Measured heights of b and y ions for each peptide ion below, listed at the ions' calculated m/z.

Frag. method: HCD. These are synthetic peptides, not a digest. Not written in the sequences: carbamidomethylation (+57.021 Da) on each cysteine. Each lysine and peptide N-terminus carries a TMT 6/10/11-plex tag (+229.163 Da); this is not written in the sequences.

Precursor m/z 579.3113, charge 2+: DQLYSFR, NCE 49
(813.425,7) y6,(749.403,4) b4,(685.367,2) y5,(586.340,28) b3,(572.283,4) y4,(473.256,100) b2,(409.219,7) y3,(345.197,82) b1,(322.187,10) y2,(175.119,63) y1

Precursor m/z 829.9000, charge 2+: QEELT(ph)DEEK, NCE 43
(749.388,21) y4,(729.398,16) b4,(634.361,46) y3,(616.314,83) b3,(505.318,29) y2,(487.271,56) b2,(376.276,100) y1,(358.229,68) b1

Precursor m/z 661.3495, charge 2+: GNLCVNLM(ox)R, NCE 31
(1147.580,24) b8,(1035.507,5) y8,(1000.545,78) b7,(921.464,5) y7,(887.461,100) b6,(808.380,11) y6,(773.418,60) b5,(674.349,75) b4,(648.350,6) y5,(549.281,4) y4
(514.319,31) b3,(401.235,25) b2,(322.154,5) y2,(287.192,19) b1,(175.119,96) y1

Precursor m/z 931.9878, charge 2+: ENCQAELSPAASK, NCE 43
(1329.631,2) b10,(1161.541,15) b8,(1102.631,5) y9,(1074.509,25) b7,(1031.593,6) y8,(961.425,80) b6,(902.551,13) y7,(832.382,56) b5,(789.467,37) y6,(761.345,71) b4
(702.435,100) y5,(633.286,47) b3,(605.382,10) y4,(534.345,51) y3,(473.256,57) b2,(463.308,79) y2,(376.276,78) y1,(359.213,91) b1

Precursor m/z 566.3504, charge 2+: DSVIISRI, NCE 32
(844.498,11) b6,(787.504,26) y7,(757.466,32) b5,(700.472,5) y6,(644.382,72) b4,(601.403,11) y5,(531.298,44) b3,(500.803,100) b7²⁺,(488.319,9) y4,(432.229,11) b2
(375.235,8) y3,(345.197,47) b1,(288.203,5) y2,(132.102,5) y1

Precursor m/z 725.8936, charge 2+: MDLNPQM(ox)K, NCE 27
(1090.576,12) y7,(1075.511,7) b7,(975.549,31) y6,(928.476,7) b6,(862.465,12) y5,(748.422,62) y4,(703.365,100) b4,(651.370,17) y3,(589.322,36) b3,(523.311,10) y2
(476.238,98) b2,(376.276,21) y1,(361.211,26) b1

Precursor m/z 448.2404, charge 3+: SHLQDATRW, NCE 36
(889.453,2) y7,(776.369,12) y6,(648.310,20) y5,(567.345,11) b3,(533.283,25) y4,(454.261,100) b2,(405.719,5) b5²⁺,(361.198,4) y2,(348.206,6) b4²⁺,(317.202,40) b1
(284.176,2) b3²⁺,(227.634,12) b2²⁺,(205.097,2) y1